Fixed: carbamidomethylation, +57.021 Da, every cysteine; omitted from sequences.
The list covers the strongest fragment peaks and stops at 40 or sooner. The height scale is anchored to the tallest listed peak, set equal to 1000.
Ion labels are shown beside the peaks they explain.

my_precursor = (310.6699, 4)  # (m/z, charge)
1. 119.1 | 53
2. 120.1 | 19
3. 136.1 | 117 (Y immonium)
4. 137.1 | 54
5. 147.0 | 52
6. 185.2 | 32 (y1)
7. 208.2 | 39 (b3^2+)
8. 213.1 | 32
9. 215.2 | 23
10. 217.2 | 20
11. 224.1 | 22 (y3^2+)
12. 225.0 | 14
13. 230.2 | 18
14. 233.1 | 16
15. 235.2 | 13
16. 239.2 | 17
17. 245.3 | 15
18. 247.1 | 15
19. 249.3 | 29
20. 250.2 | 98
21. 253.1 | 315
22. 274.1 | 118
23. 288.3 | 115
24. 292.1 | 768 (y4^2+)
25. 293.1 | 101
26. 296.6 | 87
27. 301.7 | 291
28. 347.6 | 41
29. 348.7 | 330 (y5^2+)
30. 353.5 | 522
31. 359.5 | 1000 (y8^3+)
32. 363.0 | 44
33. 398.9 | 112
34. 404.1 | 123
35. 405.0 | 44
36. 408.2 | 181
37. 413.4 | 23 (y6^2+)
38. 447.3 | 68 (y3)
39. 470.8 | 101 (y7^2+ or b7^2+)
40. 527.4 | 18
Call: YK[+8.0142]DEIK[+8.0142]FDR[+10.0083] [almost certain, 99%]
Mods: a heavy SILAC label on K2, a heavy SILAC label on K6 and a heavy SILAC label on R9
Formula: C37[13C]18H84N6[15N]8O17
Matched intensity: 49%
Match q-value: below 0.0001
Protein: Ferrichrome ABC transporter lipoprotein (NWMN_2078, A0A0H3K9U6)
Protein positions: 184-192
Taxon: Staphylococcus aureus

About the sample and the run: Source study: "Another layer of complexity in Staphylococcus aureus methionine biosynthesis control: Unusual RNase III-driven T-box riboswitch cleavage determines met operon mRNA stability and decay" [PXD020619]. The sample under study is from Staphylococcus aureus subsp. aureus str. Newman. Recorded for this sample: strain: Newman; material: cells; medium: chemically defined medium without methionine; treatment: methionine addition after methionine deprivation; dose: 10 mM methionine. The protease used was trypsin. The fragment scans are low resolution (about ±0.5 m/z).